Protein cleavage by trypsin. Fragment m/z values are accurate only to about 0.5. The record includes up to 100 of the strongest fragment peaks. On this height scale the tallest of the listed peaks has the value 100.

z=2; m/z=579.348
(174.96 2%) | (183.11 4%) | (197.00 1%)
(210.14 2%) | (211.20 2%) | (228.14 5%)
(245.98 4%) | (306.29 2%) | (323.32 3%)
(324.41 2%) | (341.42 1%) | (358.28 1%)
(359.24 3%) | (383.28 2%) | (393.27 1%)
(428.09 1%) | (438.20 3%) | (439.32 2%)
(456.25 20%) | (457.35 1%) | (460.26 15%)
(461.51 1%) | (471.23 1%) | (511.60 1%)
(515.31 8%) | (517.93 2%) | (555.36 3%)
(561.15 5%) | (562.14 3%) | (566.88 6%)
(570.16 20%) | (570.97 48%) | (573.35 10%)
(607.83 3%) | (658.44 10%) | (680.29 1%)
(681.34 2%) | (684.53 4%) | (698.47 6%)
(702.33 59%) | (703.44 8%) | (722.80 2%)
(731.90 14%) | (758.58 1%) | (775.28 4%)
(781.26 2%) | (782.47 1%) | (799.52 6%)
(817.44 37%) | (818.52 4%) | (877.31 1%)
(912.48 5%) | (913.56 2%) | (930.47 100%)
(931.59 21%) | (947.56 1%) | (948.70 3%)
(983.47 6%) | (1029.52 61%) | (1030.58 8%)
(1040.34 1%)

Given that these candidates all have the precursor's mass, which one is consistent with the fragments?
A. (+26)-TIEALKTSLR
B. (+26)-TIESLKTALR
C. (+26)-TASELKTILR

The answer is (+26)-TIESLKTALR, option B. Matched b and y ion counts: 5 for A, 9 for B and 3 for C.

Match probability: 85%
Matched peaks:
ion	m/z
y4	460.26
b9	983.47
b7	799.52
b6	698.47
y6-NH3	684.53
y3	359.24
b7-H2O	781.26